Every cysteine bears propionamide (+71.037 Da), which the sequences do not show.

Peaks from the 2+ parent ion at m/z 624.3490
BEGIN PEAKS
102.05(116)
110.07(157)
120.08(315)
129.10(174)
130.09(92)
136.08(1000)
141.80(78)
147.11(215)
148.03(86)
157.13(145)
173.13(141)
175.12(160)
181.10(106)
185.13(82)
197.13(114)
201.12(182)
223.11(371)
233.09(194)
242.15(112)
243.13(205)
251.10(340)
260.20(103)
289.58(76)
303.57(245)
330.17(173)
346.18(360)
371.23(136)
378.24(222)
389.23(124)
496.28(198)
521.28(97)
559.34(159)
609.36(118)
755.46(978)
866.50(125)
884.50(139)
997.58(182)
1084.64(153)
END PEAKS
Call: YSLQ(+0.98)PVAVELK [99%]
Mods: deamidation on Q4
Formula: C58H94N12O18
Precursor error: +2.0 ppm
Explained intensity: 78%
Bonds covered: 8 of 10
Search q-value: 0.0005
Neutral mass: 1246.683 Da
Order not fixed by the main ion series: P5-V6, A7-V8
Peak assignments:
- 147.11: y1
- 260.20: y2
- 389.23: y3
- 559.34: y5
- 755.46: y7
- 378.24: y7 2+
- 884.50: y8
- 997.58: y9
- 1084.64: y10
- 251.10: b2
- 129.10: y1-H2O
- 130.09: y1-NH3
- 371.23: y3-H2O
- 866.50: y8-H2O
- 233.09: b2-H2O
- 346.18: b3-H2O
- 223.11: a2
- 173.13: int SL-CO
- 197.13: int PV
- 201.12: int SL
- 243.13: int LQ(+0.98)
- 330.17: int SLQ(+0.98)
- 496.28: int PVAVE
- 102.05: imm. E
- 136.08: imm. Y

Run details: organism=Bos taurus. The peptides result from digestion with trypsin. Data were collected on Q Exactive HF.